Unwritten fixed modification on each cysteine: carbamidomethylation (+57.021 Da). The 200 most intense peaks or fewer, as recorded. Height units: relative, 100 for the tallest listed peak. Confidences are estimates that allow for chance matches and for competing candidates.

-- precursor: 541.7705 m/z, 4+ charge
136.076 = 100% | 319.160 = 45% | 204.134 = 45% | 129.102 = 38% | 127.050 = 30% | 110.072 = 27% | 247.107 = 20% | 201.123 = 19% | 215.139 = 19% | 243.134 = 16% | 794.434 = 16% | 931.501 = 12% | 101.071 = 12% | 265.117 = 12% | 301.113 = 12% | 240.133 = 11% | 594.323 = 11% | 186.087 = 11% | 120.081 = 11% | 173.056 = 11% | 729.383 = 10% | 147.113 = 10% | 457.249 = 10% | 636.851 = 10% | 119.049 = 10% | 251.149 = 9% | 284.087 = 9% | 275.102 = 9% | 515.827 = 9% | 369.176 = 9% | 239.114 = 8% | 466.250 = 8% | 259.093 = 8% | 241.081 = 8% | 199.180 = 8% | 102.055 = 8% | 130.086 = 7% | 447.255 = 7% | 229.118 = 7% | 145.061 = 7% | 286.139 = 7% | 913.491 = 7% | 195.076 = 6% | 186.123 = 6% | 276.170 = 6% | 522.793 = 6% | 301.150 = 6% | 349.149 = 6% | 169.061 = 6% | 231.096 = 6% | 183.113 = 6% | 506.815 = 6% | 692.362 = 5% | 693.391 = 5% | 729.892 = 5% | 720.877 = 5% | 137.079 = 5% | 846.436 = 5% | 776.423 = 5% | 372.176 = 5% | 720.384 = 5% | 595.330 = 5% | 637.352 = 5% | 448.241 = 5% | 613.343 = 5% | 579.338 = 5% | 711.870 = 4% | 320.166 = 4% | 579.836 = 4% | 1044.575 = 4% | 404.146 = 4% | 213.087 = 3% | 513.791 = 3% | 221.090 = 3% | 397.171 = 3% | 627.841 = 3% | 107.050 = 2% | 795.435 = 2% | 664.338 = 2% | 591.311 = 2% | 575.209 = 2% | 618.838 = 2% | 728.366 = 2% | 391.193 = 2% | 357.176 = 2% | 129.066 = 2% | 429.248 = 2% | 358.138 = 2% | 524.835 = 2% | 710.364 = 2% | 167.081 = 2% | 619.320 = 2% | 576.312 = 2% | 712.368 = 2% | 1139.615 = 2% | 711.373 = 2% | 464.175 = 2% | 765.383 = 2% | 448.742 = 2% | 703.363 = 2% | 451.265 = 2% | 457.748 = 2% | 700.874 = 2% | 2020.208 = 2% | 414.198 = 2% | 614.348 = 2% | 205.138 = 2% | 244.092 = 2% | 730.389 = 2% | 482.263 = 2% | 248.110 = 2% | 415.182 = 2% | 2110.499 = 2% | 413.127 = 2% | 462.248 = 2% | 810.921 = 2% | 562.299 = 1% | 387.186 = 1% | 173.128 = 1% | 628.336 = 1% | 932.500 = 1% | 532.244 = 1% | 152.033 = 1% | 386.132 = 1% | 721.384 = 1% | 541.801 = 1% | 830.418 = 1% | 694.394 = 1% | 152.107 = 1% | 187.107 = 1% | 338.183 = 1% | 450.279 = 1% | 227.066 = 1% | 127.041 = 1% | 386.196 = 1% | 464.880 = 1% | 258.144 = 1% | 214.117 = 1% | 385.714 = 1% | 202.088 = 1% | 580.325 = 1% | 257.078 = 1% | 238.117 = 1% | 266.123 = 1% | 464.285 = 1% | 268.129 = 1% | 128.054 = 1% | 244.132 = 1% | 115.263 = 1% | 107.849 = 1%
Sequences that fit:
1. GDLEEYGQDLLHTVFKN(+0.98)GK (99%)
Mods: deamidation on N17
Chemical formula: C96H146N24O33
Precursor mass error: +2.1 ppm
Intensity explained: 72%
Taxon: Homo sapiens
Precursor neutral mass: 2163.053 Da
Matched peaks:
Imm-Q 101.071
Imm-E 102.055
Imm-H 110.072
Imm-F 120.081
y1-H2O 129.102
y1-NH3 130.086
Imm-Y 136.076
Imm-Y isotope 137.079
a2 145.061
y1 147.113
b2 173.056
int(TV-CO) 173.128
int(TV-H2O) 183.113
int(GQ) 186.087
y2-H2O 186.123
y2-NH3 187.107
int(TV) 201.123
y2 204.134
y2 isotope 205.138
int(LE-CO) 215.139
int(YG) 221.090
int(DL) 229.118
int(EE-CO) 231.096
int(HT) 239.114
int(EE-H2O) 241.081
int(LE) 243.134
int(QD) 244.092
int(LH) 251.149
a3 258.144
int(EE) 259.093
b3-H2O 268.129
int(FK) 276.170
b3 286.139
int(GQD) 301.113
y3-H2O 301.150
y3 319.160
y3 isotope 320.166
int(HTV) 338.183
int(YGQ) 349.149
int(QDL) 357.176
int(LEE) 372.176
a4 387.186
b4-H2O 397.171
int(GQDL) 414.198
b4 415.182
y4 447.255
int(LHTV) 451.265
y8-H2O++ 457.249
y8-H2O++ isotope 457.748
int(YGQD) 464.175
y8++ 466.250
y9-H2O++ 513.791
y9++ 522.793
y10++ 579.338
y10++ isotope 579.836
y5 594.323
y5 isotope 595.330
y11-H2O++ 627.841
y11++ 636.851
y11++ isotope 637.352
y12-NH3++ 692.362
y6 693.391
y6 isotope 694.394
y12++ 700.874
y13-H2O++ 720.384
y13-NH3++ 720.877
y13-NH3++ isotope 721.384
y13++ 729.383
y7-H2O 776.423
y7 794.434
y7 isotope 795.435
y14++ 810.921
y8-H2O 913.491
y8 931.501
y8 isotope 932.500
y9 1044.575

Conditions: Source species: Homo sapiens. The digestion used trypsin. Fragmentation used: HCD.